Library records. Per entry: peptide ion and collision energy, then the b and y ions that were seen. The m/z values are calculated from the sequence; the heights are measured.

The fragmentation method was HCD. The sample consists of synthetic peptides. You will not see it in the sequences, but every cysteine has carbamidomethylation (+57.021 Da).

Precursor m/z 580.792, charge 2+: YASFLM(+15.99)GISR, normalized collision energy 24
m/z 175.12 | abundance 4 | assignment y1
m/z 235.11 | abundance 72 | assignment b2
m/z 262.15 | abundance 16 | assignment y2
m/z 322.14 | abundance 19 | assignment b3
m/z 346.69 | abundance 10 | assignment y6++
m/z 375.24 | abundance 2 | assignment y3
m/z 420.23 | abundance 8 | assignment y7++
m/z 432.26 | abundance 25 | assignment y4
m/z 463.74 | abundance 44 | assignment y8++
m/z 469.21 | abundance 4 | assignment b4
m/z 499.26 | abundance 8 | assignment y9++
m/z 579.29 | abundance 41 | assignment y5
m/z 582.29 | abundance 4 | assignment b5
m/z 692.38 | abundance 45 | assignment y6
m/z 729.33 | abundance 4 | assignment b6
m/z 839.44 | abundance 28 | assignment y7
m/z 899.43 | abundance 3 | assignment b8
m/z 926.48 | abundance 100 | assignment y8
m/z 997.51 | abundance 16 | assignment y9

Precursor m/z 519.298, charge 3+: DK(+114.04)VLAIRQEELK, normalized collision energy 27
m/z 147.11 | abundance 7 | assignment y1
m/z 260.20 | abundance 14 | assignment y2
m/z 358.17 | abundance 8 | assignment b2
m/z 389.24 | abundance 2 | assignment y3
m/z 401.72 | abundance 2 | assignment y6++
m/z 457.24 | abundance 6 | assignment b3
m/z 458.27 | abundance 4 | assignment y7++
m/z 493.79 | abundance 14 | assignment y8++
m/z 550.33 | abundance 43 | assignment y9++
m/z 570.32 | abundance 2 | assignment b4
m/z 584.33 | abundance 2 | assignment b9++
m/z 599.86 | abundance 100 | assignment y10++
m/z 648.85 | abundance 9 | assignment b10++
m/z 705.39 | abundance 2 | assignment b11++
m/z 720.93 | abundance 4 | assignment y11++
m/z 986.56 | abundance 1 | assignment y8

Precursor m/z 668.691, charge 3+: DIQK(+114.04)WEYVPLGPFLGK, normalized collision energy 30
m/z 147.11 | abundance 2 | assignment y1
m/z 204.13 | abundance 4 | assignment y2
m/z 229.12 | abundance 7 | assignment b2
m/z 317.22 | abundance 2 | assignment y3
m/z 357.18 | abundance 4 | assignment b3
m/z 414.75 | abundance 48 | assignment y8++
m/z 457.72 | abundance 2 | assignment b6++
m/z 464.29 | abundance 2 | assignment y4
m/z 539.25 | abundance 2 | assignment b7++
m/z 561.34 | abundance 7 | assignment y5
m/z 599.31 | abundance 3 | assignment b4
m/z 618.36 | abundance 29 | assignment y6
m/z 731.45 | abundance 13 | assignment y7
m/z 785.39 | abundance 3 | assignment b5
m/z 828.50 | abundance 100 | assignment y8
m/z 914.44 | abundance 9 | assignment b6
m/z 927.57 | abundance 3 | assignment y9
m/z 1077.50 | abundance 18 | assignment b7
m/z 1090.63 | abundance 2 | assignment y10
m/z 1176.57 | abundance 6 | assignment b8

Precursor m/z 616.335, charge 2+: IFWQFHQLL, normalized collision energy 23
m/z 132.10 | abundance 4 | assignment y1
m/z 245.19 | abundance 4 | assignment y2
m/z 261.16 | abundance 42 | assignment b2
m/z 373.24 | abundance 2 | assignment y3
m/z 447.24 | abundance 6 | assignment b3
m/z 486.26 | abundance 33 | assignment y7++
m/z 494.25 | abundance 17 | assignment b7++
m/z 510.30 | abundance 9 | assignment y4
m/z 550.79 | abundance 19 | assignment b8++
m/z 559.79 | abundance 12 | assignment y8++
m/z 575.30 | abundance 5 | assignment b4
m/z 657.37 | abundance 17 | assignment y5
m/z 722.37 | abundance 2 | assignment b5
m/z 785.43 | abundance 21 | assignment y6
m/z 859.42 | abundance 3 | assignment b6
m/z 971.51 | abundance 100 | assignment y7
m/z 987.48 | abundance 12 | assignment b7
m/z 1100.57 | abundance 8 | assignment b8
m/z 1118.58 | abundance 21 | assignment y8

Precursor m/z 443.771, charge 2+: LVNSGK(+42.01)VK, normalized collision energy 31
m/z 147.11 | abundance 11 | assignment y1
m/z 213.16 | abundance 39 | assignment b2
m/z 327.20 | abundance 4 | assignment b3
m/z 416.29 | abundance 11 | assignment y3
m/z 473.31 | abundance 27 | assignment y4
m/z 560.34 | abundance 38 | assignment y5
m/z 641.36 | abundance 1 | assignment b6
m/z 674.38 | abundance 100 | assignment y6
m/z 773.45 | abundance 14 | assignment y7

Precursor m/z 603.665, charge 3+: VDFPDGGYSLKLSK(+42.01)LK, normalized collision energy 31
m/z 147.11 | abundance 3 | assignment y1
m/z 215.10 | abundance 16 | assignment b2
m/z 260.20 | abundance 3 | assignment y2
m/z 362.17 | abundance 2 | assignment b3
m/z 430.30 | abundance 2 | assignment y3
m/z 479.82 | abundance 1 | assignment y8++
m/z 517.33 | abundance 5 | assignment y4
m/z 561.35 | abundance 1 | assignment y9++
m/z 589.86 | abundance 2 | assignment y10++
m/z 618.37 | abundance 22 | assignment y11++
m/z 630.42 | abundance 8 | assignment y5
m/z 675.89 | abundance 27 | assignment y12++
m/z 724.41 | abundance 100 | assignment y13++
m/z 758.51 | abundance 7 | assignment y6
m/z 797.95 | abundance 22 | assignment y14++
m/z 855.46 | abundance 8 | assignment y15++
m/z 871.60 | abundance 3 | assignment y7
m/z 958.63 | abundance 8 | assignment y8
m/z 1121.69 | abundance 2 | assignment y9
m/z 1178.71 | abundance 1 | assignment y10
m/z 1235.74 | abundance 4 | assignment y11
m/z 1350.76 | abundance 4 | assignment y12
m/z 1447.82 | abundance 1 | assignment y13